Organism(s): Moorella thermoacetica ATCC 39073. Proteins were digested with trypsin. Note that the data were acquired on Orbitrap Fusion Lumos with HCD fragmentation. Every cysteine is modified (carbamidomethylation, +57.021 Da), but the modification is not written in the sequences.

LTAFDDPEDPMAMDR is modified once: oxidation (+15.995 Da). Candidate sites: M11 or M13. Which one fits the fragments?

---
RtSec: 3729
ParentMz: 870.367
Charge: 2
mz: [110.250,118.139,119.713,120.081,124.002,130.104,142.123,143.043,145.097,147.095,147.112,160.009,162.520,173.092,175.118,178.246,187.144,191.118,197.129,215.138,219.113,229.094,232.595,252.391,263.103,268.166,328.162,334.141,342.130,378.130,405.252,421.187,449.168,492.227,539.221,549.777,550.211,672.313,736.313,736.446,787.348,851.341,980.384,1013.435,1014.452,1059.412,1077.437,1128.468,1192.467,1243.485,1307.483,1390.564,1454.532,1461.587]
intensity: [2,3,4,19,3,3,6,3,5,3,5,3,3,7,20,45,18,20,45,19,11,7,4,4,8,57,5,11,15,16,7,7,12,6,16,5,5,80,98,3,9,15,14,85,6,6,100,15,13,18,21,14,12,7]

Site = M11; peptide = LTAFDDPEDPM(ox)AMDR. There is a fit between y3+ at 421.187 and y4+ at 492.227 and M11, and none between y3+ at 421.187 and y4+ at 492.227 and M13.

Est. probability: 0.99
Assigned peaks:
- 1077.44: y9+
- 736.31: y6+
- 1013.44: y9-CH4SO+
- 672.31: y6-CH4SO+
- 268.17: b3-H2O+
- 197.13: b2-H2O+
- 1307.48: y11+
- 191.12: int(AF-CO)
- 175.12: y1+
- 120.08: immonium F
- 215.14: b2+
- 187.14: a2+
- 1243.49: y11-CH4SO+
- 378.13: int(FDD)
- 539.22: y9++
- 342.13: int(DPE)
- 851.34: y7+
- 1128.47: y10-CH4SO+
- 980.38: y8+
- 1390.56: y12-CH4SO+
- 1192.47: y10+
- 449.17: int(AFDD)
- 219.11: int(AF)
- 334.14: int(AFD)
- 263.10: int(FD)
- 173.09: int(TA)
- 421.19: y3+
- 492.23: y4+
- 1059.41: y9-H2O+
- 145.10: int(TA-CO)